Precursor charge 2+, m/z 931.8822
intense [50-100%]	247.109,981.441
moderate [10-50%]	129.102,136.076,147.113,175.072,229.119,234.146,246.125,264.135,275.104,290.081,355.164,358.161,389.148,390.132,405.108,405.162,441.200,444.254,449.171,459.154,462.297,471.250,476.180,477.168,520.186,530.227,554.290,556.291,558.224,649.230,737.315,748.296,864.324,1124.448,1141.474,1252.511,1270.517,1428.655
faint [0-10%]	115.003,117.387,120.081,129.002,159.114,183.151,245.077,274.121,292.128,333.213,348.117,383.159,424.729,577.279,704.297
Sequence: QYDSVEC[+57.0215]PFC[+57.0215]DEVSK, 99%
Formula: C78H115N19O30S2
Theoretical neutral mass: 1861.7499 Da
Precursor error: -0.0 ppm
Explained intensity: 64%
Bond coverage: 9 of 14
Organism: Homo sapiens
Observed mass: 1861.750 Da
Matched peaks: 147.11: y1; 234.15: y2; 333.21: y3; 577.28: y5; 737.32: y6; 981.44: y8; 1141.47: y9; 1270.52: y10; 292.13: b2; 129.10: y1-H2O; 1124.45: y9-NH3; 1252.51: y10-H2O; 274.12: b2-H2O; 275.10: b2-NH3; 389.15: b3-H2O; 390.13: b3-NH3; 476.18: b4-H2O; 477.17: b4-NH3; 704.30: b6-H2O; 864.32: b7-H2O; 264.14: a2; 229.12: int(VE); 245.08: int(DE); 290.08: int(EC[+57.0215]); 405.11: int(C[+57.0215]DE); 405.16: int(C[+57.0215]PF); 520.19: int(PFC[+57.0215]D); 649.23: int(PFC[+57.0215]DE); 748.30: int(PFC[+57.0215]DEV); 120.08: imm F; 136.08: imm Y

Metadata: Taxonomy: Homo sapiens. Sample conditions: strain: HEK293T; material: cells; treatment: insulin; dose: 100 nM; time: 30 min; extract: anti-FLAG immunoprecipitation. Enzyme: trypsin. Instrument used: Orbitrap Fusion Lumos. These are deconvoluted peaks, so an ion of higher charge, the precursor included, can appear at its 1+ m/z.